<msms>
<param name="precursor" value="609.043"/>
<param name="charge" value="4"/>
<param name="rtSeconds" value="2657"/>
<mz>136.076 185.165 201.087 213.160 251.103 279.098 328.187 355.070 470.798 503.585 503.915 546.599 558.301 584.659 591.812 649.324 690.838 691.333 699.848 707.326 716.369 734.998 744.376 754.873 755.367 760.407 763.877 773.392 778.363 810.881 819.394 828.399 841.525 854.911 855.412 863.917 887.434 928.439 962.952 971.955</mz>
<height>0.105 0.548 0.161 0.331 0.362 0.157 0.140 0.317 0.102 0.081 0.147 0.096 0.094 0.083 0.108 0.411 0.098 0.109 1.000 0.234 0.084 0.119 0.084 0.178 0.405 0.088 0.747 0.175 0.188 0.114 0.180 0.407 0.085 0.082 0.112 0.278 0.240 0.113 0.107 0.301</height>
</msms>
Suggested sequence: IVDYSEAEQTDEELREEIHK [confident, 99%]
Chemical formula: C103H161N27O41 | Monoisotopic mass: 2432.1343 Da | Intensity explained: 78% | Protein match: Mitochondrial Rho GTPase 2 (RHOT2, Q8IXI1) | Residues: 55-74 | Protein's organism: Homo sapiens | Precursor neutral mass: 2432.143 Da | Stretches of unproven order: I1-V2, E12-K20
Fragment annotation: {"Imm-Y": 136.08, "a(2)": 185.17, "int EA": 201.09, "b(2)": 213.16, "int YS": 251.10, "int DY": 279.10, "b(3)": 328.19, "y(9)²⁺": 591.81, "y(10)²⁺": 649.32, "y(11)-H2O²⁺": 690.84, "y(11)-NH3²⁺": 691.33, "y(11)²⁺": 699.85, "b(6)": 707.33, "y(12)-H2O²⁺": 754.87, "y(12)-NH3²⁺": 755.37, "y(12)²⁺": 763.88, "b(7)": 778.36, "y(13)-H2O²⁺": 819.39, "y(13)²⁺": 828.40, "y(14)-H2O²⁺": 854.91, "y(14)-NH3²⁺": 855.41, "y(14)²⁺": 863.92, "y(15)²⁺": 928.44, "y(16)-H2O²⁺": 962.95, "y(16)²⁺": 971.96}

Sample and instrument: Biological source: Homo sapiens. Fragmentation | HCD.